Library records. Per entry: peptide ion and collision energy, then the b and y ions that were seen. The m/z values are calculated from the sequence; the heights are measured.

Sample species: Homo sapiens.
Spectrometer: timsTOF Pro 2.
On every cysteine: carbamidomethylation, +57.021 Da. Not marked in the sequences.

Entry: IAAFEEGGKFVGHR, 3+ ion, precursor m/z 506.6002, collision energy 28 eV
312.178 -- 27.1 y2
369.199 -- 62.9 y3
400.730 -- 92.6 y7++
403.234 -- 28.4 b4
429.241 -- 100.0 y8++
468.268 -- 30.9 y4
493.762 -- 98.8 y9++
532.277 -- 32.1 b5
558.283 -- 81.5 y10++
615.336 -- 74.1 y5
631.817 -- 70.4 y11++
667.336 -- 80.2 y12++
702.855 -- 58.0 y13++
743.431 -- 76.6 y6
800.453 -- 61.7 y7
857.474 -- 83.9 y8
986.517 -- 69.1 y9
1115.559 -- 12.3 y10
1262.628 -- 25.9 y11

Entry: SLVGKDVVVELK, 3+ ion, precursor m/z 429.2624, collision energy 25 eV
260.197 -- 50.0 y2
389.239 -- 100.0 y3
488.308 -- 32.9 y4
493.798 -- 51.3 y9++
587.376 -- 56.6 y5
686.445 -- 63.1 y6
699.404 -- 27.6 b7
801.472 -- 51.3 y7
986.588 -- 32.9 y9

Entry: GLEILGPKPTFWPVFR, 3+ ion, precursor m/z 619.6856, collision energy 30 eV
300.155 -- 75.7 b3
413.239 -- 13.5 b4
518.309 -- 33.8 y4
583.345 -- 29.7 b6
589.329 -- 37.8 y9++
666.367 -- 100.0 y11++
843.972 -- 14.9 y14++
1049.557 -- 35.1 y8
1153.662 -- 16.2 b11

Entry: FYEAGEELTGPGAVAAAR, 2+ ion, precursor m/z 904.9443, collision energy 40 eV
311.139 -- 68.4 b2
440.182 -- 51.3 b3
487.299 -- 72.4 y5
511.219 -- 15.8 b4
558.336 -- 71.0 y6
697.283 -- 88.1 b6
712.410 -- 100.0 y8
769.432 -- 55.3 y9
870.479 -- 75.0 y10
939.409 -- 13.2 b8
983.563 -- 56.6 y11
1040.457 -- 38.2 b9
1298.670 -- 14.5 y14
1322.590 -- 35.5 b13
1369.707 -- 55.3 y15

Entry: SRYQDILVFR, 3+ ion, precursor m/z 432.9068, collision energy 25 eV
322.187 -- 56.8 y2
421.256 -- 43.2 y3
534.340 -- 100.0 y4
535.262 -- 28.4 b4
650.289 -- 81.5 b5
762.451 -- 32.1 y6
763.373 -- 13.6 b6